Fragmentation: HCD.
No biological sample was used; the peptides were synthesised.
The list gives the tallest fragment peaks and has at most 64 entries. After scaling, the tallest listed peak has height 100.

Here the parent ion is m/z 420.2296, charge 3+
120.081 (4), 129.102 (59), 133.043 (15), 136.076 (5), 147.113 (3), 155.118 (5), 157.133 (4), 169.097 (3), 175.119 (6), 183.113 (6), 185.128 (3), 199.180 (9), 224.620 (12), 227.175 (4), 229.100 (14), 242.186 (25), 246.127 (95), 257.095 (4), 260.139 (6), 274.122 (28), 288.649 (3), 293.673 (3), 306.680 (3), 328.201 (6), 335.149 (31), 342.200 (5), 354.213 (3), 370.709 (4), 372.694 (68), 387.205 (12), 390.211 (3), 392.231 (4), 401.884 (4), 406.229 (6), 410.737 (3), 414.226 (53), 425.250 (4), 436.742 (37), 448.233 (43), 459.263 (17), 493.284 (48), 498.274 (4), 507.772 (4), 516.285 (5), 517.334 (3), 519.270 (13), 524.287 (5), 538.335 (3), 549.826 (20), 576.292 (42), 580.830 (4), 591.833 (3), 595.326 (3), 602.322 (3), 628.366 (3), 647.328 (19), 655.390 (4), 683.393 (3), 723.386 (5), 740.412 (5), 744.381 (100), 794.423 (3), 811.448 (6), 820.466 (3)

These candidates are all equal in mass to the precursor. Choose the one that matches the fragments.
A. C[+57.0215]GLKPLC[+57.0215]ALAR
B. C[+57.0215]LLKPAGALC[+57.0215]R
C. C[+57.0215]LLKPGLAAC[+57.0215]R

B.

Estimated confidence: 99%
Ion assignments: 133.043 a1 | 157.133 int(AL-CO) | 169.097 int(PA) | 175.119 y1 | 185.128 int(AL) | 199.180 int(LL-CO) | 224.620 y3^2+ | 227.175 int(LL) | 242.186 int(LK) | 246.127 a2 | 260.139 y4^2+ | 274.122 b2 | 288.649 y5^2+ | 306.680 b5^2+ | 335.149 y2 | 342.200 b6^2+ | 354.213 int(KPAG) | 370.709 b7^2+ | 372.694 y7^2+ | 387.205 b3 | 406.229 b8^2+ | 414.226 precursor-H2O^3+ | 436.742 y8^2+ | 448.233 y3 | 493.284 y9^2+ | 498.274 b4-NH3 | 519.270 y4 | 549.826 y10^2+ | 576.292 y5 | 595.326 b5-NH3 | 647.328 y6 | 683.393 b6 | 723.386 b7-NH3 | 740.412 b7 | 744.381 y7 | 794.423 b8-NH3 | 811.448 b8